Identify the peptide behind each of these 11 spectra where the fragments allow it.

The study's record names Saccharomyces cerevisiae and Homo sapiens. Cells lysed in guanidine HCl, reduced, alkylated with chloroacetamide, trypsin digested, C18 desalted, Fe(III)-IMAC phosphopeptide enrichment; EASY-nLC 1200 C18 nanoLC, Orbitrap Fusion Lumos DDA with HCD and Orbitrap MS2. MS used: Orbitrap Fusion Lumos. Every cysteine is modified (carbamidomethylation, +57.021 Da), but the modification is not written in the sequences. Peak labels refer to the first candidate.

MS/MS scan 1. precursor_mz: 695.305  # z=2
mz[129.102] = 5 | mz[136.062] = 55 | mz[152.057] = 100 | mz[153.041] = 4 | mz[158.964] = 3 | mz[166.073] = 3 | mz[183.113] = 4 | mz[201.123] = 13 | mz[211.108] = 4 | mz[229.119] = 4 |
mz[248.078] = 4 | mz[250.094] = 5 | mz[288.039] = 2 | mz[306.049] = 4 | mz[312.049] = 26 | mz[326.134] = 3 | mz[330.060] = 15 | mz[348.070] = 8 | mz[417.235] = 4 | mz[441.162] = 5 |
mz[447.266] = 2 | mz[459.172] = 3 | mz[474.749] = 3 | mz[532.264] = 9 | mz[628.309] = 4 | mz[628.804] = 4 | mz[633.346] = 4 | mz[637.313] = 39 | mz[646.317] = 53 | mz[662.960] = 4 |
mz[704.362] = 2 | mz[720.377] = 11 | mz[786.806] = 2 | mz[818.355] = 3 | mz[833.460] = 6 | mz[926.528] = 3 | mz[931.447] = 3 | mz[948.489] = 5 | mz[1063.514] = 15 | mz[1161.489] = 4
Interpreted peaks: y1-H2O = 129.10, a2 = 201.12, b2-H2O = 211.11, b2 = 229.12, b3-H2O = 326.13, y7-H3PO4^2 = 417.24, b4-H2O = 441.16, b4 = 459.17, y8-H3PO4^2 = 474.75, y9-H3PO4^2 = 532.26, y5-H3PO4 = 633.35, prec-H3PO4^2 = 646.32, y6-H3PO4 = 720.38, y6 = 818.36, y7-H3PO4 = 833.46, y7 = 931.45, y8-H3PO4 = 948.49, y9-H3PO4 = 1063.51, y9 = 1161.49
Sequence: EVDDLSNRFS[Phospho]K 0.90 or EVDDLS[Phospho]NRFSK 0.10
Backbone bonds with an ion: 3 of 10 | Residues whose order the peaks leave open: E1-V2, S6-K11

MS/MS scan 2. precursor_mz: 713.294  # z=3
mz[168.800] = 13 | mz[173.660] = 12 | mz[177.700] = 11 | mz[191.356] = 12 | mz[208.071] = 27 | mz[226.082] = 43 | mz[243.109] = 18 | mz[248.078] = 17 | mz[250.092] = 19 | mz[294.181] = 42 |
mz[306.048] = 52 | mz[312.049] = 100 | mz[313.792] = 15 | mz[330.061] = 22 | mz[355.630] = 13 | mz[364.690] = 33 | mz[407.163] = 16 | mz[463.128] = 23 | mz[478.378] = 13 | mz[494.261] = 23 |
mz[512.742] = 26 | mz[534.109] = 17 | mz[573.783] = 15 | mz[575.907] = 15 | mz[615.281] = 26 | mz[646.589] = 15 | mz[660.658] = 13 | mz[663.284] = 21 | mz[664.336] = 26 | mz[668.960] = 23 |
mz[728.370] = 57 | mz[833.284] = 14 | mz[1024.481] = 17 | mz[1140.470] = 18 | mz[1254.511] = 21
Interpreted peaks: none made
Sequence: no reliable match

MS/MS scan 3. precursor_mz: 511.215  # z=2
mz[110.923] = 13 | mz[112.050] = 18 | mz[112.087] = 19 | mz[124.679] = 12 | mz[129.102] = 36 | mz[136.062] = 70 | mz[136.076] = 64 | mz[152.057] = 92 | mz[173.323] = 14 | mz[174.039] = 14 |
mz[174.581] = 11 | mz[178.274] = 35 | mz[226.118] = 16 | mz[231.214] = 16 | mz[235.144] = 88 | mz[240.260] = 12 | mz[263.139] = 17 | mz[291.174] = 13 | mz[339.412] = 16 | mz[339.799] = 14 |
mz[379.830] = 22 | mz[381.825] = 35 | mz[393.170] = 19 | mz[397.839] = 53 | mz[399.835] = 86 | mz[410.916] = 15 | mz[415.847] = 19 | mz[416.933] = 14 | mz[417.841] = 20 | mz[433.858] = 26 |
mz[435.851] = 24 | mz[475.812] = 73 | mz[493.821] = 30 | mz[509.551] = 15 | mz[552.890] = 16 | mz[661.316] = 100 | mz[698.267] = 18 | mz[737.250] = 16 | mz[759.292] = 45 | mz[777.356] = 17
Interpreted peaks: none made
Sequence: unknown

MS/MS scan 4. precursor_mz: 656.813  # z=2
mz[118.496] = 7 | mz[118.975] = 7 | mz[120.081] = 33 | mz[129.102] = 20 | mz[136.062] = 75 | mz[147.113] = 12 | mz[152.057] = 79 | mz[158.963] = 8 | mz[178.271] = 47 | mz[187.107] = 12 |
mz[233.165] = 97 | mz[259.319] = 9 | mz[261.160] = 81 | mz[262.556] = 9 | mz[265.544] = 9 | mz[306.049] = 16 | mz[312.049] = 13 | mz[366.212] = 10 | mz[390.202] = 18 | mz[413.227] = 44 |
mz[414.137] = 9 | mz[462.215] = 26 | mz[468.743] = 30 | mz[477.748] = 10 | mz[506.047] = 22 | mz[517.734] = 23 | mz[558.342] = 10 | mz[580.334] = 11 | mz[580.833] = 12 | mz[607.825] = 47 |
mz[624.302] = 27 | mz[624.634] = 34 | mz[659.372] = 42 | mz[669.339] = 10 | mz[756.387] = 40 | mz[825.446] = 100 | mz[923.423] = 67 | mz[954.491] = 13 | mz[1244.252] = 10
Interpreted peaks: none made
Sequence: no peptide assigned

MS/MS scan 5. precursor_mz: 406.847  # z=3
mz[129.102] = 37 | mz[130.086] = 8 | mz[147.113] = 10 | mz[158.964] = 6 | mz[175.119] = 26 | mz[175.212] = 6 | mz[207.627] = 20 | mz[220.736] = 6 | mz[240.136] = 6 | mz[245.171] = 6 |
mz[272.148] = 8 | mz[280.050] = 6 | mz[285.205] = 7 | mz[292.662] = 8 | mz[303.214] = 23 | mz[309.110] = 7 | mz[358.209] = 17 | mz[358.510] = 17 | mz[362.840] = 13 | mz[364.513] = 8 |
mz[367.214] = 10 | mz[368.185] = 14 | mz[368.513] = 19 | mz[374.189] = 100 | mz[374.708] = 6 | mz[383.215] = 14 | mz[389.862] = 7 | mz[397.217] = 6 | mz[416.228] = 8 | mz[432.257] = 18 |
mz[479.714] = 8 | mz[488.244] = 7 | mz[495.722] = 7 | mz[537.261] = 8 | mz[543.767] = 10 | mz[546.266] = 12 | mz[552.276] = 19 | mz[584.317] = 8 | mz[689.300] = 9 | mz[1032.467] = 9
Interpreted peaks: y1 = 175.12, y3-H2O^2 = 207.63, y4-H2O^2 = 272.15, y2-H2O = 285.21, y2 = 303.21, prec-H3PO4^3 = 374.19, y6^2 = 416.23, y3 = 432.26, b6-H3PO4 = 689.30
Sequence: GS[Phospho]YRNEEKR 0.98
Backbone bonds with an ion: 4 of 8 | Residues whose order the peaks leave open: G1-Y3, R4-E6

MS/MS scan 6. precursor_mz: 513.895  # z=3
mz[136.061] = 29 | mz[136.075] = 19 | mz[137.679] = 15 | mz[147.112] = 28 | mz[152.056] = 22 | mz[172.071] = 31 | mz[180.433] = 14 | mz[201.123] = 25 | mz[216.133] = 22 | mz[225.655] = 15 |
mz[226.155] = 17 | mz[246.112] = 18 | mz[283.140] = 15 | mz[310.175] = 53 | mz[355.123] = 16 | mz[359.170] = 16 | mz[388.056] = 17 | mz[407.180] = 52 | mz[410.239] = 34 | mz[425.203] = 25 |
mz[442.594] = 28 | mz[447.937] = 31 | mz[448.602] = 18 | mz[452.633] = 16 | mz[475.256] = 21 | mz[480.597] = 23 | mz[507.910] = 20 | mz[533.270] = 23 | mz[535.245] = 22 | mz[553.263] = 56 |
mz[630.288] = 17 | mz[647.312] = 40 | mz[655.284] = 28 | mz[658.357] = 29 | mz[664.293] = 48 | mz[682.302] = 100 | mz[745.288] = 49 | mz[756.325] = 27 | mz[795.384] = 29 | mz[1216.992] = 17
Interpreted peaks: imm Y = 136.08, y1 = 147.11, b2 = 216.13, y2 = 310.18, y3 = 425.20, b5-H3PO4 = 533.27, y4-H2O = 535.25, y4 = 553.26, b6-H3PO4 = 647.31, y5-H2O = 664.29, y5 = 682.30, b6 = 745.29, y6 = 795.38
Sequence: SKS[Phospho]FTNIEQDYK 0.70 or SKSFT[Phospho]NIEQDYK 0.15 or S[Phospho]KSFTNIEQDYK 0.10

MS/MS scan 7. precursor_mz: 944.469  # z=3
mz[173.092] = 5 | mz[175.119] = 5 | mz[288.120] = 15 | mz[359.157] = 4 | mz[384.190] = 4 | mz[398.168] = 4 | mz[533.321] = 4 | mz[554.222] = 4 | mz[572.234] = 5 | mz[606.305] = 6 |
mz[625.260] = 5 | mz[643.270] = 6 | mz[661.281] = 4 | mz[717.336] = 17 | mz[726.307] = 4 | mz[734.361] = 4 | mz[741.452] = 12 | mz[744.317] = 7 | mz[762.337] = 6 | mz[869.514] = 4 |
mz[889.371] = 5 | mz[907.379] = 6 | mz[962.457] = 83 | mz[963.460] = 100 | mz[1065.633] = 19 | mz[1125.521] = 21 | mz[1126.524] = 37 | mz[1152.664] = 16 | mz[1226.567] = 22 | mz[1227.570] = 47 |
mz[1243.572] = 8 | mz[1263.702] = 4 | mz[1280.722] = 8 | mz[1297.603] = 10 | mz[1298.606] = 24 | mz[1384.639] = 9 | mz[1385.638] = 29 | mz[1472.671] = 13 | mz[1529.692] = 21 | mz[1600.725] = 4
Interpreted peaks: none made
Sequence: not identified

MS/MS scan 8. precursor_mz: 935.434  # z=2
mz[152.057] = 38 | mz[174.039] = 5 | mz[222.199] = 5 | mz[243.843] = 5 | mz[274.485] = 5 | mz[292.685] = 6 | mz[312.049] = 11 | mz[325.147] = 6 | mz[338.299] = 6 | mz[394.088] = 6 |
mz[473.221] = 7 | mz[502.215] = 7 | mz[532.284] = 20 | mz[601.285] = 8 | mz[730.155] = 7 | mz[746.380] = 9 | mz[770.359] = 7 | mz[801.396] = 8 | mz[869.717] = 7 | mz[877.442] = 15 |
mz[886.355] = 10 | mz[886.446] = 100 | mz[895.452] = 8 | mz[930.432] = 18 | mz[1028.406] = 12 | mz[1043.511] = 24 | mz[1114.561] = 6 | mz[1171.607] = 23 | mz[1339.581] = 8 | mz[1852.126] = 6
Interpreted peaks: none made
Sequence: not identified

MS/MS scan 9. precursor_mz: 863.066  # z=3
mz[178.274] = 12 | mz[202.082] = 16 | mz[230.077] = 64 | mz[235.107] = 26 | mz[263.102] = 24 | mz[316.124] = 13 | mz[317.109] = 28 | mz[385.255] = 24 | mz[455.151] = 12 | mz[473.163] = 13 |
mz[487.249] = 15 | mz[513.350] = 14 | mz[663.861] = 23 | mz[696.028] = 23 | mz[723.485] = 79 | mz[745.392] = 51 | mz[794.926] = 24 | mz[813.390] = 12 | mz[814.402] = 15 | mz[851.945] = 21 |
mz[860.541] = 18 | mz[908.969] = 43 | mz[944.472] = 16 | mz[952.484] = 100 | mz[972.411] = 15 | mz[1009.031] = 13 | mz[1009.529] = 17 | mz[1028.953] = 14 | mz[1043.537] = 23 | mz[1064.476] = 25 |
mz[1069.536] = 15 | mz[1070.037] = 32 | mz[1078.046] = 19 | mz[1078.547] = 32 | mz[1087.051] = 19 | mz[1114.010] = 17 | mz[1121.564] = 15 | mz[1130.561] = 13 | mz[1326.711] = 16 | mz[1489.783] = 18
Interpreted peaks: a2 = 202.08, b2 = 230.08, SNN internal = 316.12, b3 = 317.11, y3 = 385.26, SSS[Phospho]I internal = 455.15, b5-H3PO4 = 473.16, y4 = 513.35, y11^2 = 663.86, y6 = 723.49, y12^2 = 745.39, y13^2 = 794.93, y14^2 = 851.95, y7 = 860.54, y15^2 = 908.97, y16^2 = 952.48, y17^2 = 1009.03, y17^2 iso1 = 1009.53, y18-H3PO4^2 = 1043.54, y19-H3PO4^2 = 1087.05, y20-H3PO4^2 = 1130.56, y11 = 1326.71, y12 = 1489.78
Sequence: NDSSS[Phospho]ISNNVYSSEYHPIKPLR 0.80 or NDSS[Phospho]SISNNVYSSEYHPIKPLR 0.15

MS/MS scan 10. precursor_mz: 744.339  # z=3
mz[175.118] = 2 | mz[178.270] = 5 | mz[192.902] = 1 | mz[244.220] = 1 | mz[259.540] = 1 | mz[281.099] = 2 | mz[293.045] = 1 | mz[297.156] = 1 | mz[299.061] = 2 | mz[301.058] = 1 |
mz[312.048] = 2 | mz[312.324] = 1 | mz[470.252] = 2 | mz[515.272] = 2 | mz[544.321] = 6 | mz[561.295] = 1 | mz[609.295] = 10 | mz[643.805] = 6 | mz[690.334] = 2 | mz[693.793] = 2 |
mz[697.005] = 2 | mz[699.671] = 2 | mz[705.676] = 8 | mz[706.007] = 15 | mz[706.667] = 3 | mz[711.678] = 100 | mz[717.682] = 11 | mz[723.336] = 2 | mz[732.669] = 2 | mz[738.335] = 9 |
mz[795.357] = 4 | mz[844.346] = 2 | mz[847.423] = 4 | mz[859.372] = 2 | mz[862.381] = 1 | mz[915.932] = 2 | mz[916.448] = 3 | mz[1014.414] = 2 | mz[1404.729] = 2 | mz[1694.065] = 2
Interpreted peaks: none made
Sequence: unassigned

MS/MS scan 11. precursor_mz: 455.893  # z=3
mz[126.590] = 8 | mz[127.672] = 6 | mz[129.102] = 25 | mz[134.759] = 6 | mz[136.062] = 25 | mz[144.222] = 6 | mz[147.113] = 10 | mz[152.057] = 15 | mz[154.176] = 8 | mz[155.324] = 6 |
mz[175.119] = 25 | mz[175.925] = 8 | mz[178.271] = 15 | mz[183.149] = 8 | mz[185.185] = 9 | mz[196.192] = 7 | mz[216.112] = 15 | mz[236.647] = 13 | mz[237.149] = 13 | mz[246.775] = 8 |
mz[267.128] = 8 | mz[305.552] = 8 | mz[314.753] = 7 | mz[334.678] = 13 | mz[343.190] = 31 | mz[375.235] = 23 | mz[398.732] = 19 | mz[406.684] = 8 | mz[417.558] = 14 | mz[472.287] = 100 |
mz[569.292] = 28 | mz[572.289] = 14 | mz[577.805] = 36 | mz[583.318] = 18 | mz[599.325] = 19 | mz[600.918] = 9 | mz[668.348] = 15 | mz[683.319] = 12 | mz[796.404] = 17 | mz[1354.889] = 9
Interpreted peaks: y1 = 175.12, y4^2 = 236.65, b6-H3PO4^2 = 334.68, y3 = 375.24, y4 = 472.29, y10-H3PO4^2 = 577.81, y5-NH3 = 583.32, b5 = 599.33, b6-H3PO4 = 668.35, b7-H3PO4 = 796.40
Sequence: LNRTNS[Phospho]QPLSR 0.95
Backbone bonds with an ion: 4 of 10 | Residues whose order the peaks leave open: L1-N5, S6-Q7, L9-S10